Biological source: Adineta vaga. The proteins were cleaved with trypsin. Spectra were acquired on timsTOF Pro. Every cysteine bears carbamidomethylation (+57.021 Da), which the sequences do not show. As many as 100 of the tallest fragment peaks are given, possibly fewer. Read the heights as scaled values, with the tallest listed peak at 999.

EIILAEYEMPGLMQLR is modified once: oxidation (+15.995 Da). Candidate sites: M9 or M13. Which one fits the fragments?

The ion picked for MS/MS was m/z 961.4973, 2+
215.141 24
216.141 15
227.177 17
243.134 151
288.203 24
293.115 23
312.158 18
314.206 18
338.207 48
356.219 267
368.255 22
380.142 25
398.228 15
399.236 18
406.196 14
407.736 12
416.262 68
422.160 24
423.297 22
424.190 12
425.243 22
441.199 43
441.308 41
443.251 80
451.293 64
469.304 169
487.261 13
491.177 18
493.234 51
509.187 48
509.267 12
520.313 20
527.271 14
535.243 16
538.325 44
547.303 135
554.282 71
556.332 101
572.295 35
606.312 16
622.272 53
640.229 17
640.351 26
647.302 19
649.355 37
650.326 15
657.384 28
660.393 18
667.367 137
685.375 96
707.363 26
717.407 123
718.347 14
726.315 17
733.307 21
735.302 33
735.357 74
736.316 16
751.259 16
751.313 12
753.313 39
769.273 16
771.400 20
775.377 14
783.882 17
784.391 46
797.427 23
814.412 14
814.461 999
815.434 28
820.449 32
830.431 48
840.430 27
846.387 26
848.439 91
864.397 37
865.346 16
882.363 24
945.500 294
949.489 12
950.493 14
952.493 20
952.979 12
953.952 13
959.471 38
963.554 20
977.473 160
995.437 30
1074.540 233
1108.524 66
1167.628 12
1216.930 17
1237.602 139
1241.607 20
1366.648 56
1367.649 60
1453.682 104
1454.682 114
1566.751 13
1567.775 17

The modified residue is M9: EIILAEYEM(+15.99)PGLMQLR. Placement on M9 fits y4 at 547.303, y6 at 717.407 and y7 at 814.461; placement on M13 does not.

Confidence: 99%
Marked peaks:
  215.141 a2
  227.177 int II
  243.134 b2
  288.203 y2
  293.115 int EY
  338.207 b3-H2O
  356.219 b3
  399.236 y3-NH3
  416.262 y3
  441.308 a4
  451.293 b4-H2O
  469.304 b4
  547.303 y4
  640.351 int PGLMQL
  660.393 y5
  717.407 y6
  775.377 y13-NH3^2
  783.882 y13^2
  814.461 y7
  840.430 y14^2
  952.493 precursor-H2O^2
  952.979 precursor-NH3^2
  1108.524 b9
  1453.682 y12
  1454.682 y12 isotope